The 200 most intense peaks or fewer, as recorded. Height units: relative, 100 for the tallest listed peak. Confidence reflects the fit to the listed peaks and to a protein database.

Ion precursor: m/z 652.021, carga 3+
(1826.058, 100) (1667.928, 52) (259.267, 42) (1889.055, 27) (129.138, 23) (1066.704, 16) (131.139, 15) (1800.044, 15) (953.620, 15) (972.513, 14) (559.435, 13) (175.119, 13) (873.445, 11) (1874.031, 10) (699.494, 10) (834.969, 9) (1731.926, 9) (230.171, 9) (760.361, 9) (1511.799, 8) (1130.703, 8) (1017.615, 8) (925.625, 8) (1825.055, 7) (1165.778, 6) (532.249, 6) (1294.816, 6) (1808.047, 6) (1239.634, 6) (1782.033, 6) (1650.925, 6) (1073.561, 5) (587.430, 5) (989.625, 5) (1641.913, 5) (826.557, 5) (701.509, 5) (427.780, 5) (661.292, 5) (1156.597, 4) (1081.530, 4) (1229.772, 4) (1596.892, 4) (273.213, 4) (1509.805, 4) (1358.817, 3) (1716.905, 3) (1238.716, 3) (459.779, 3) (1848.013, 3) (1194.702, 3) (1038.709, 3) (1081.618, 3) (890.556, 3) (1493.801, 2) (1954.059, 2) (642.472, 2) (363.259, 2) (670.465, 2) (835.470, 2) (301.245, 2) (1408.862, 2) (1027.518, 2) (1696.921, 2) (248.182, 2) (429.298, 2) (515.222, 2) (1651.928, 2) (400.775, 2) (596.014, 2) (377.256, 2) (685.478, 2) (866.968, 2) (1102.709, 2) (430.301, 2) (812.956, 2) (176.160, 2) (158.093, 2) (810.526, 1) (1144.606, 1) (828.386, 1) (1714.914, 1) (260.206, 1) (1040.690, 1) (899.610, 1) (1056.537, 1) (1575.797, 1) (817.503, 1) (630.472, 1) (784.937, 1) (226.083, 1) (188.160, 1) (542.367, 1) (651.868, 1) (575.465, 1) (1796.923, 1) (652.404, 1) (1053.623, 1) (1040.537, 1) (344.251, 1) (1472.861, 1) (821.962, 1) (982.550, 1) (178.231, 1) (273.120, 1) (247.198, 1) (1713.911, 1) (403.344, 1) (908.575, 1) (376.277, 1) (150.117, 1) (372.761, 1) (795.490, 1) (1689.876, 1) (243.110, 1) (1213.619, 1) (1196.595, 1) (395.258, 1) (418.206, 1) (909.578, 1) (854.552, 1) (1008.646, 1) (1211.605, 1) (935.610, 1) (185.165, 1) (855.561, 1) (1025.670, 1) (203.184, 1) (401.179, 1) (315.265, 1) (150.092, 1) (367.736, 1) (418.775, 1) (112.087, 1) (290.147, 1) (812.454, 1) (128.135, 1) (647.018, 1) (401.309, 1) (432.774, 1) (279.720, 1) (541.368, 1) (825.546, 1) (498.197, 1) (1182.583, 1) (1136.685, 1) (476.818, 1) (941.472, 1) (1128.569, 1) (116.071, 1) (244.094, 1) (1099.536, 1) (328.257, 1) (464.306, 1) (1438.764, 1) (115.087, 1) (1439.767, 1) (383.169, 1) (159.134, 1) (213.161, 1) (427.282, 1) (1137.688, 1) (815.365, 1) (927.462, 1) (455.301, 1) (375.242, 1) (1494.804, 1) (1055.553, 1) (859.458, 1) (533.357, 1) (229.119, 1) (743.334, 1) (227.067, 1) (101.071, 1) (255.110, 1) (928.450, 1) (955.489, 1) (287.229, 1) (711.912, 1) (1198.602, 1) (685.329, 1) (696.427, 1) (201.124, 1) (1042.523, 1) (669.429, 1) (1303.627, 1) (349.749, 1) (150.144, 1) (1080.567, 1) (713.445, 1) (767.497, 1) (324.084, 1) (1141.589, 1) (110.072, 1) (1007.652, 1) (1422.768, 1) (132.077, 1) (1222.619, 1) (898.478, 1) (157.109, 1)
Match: [TMT6plex]-K[TMT6plex]M[Oxidation]M[Oxidation]TVIVENQDR - 99%
Modifications: a TMT 6/10/11-plex tag on the N-terminus, a TMT 6/10/11-plex tag on K1, oxidation on M2 and oxidation on M3
Monoisotopic mass: 1953.0429 Da
Species: Bacillus subtilis
Neutral mass: 1953.041 Da
Annotation: 101.071 imm Q, 112.087 imm R-NH3, 128.135 reporter ion, 129.138 reporter ion, 131.139 reporter ion, 157.109 y1-H2O, 158.093 y1-NH3, 175.119 y1, 230.171 intact tag, 273.120 y2-NH3, 290.147 y2, 367.736 b2²⁺, 401.179 y3-NH3, 418.206 y3, 515.222 y4-NH3, 532.249 y4, 559.435 a1, 587.430 b1, 661.292 y5, 670.465 b2-CH4SO, 711.912 b8²⁺, 743.334 y6-NH3, 760.361 y6, 817.503 b3-CH4SO, 873.445 y7, 955.489 y8-NH3, 972.513 y8, 982.550 b4, 1017.615 b5-CH4SO, 1053.623 a5, 1055.553 y9-H2O, 1056.537 y9-NH3, 1073.561 y9, 1081.618 b5, 1130.703 b6-CH4SO, 1156.597 y10-CH4SO, 1194.702 b6, 1229.772 b7-CH4SO, 1303.627 y11-CH4SO, 1358.817 b8-CH4SO, 1472.861 b9-CH4SO, 1954.059 prec

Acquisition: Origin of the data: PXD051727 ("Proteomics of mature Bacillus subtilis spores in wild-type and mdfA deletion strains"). Material from Bacillus subtilis PY79 was analysed. Sample conditions: strain: PY79; material: mature spores; extract: high pH reversed-phase peptide fraction; fraction: 4. The peptides result from digestion with trypsin. Mass spectrometer used: Orbitrap Fusion.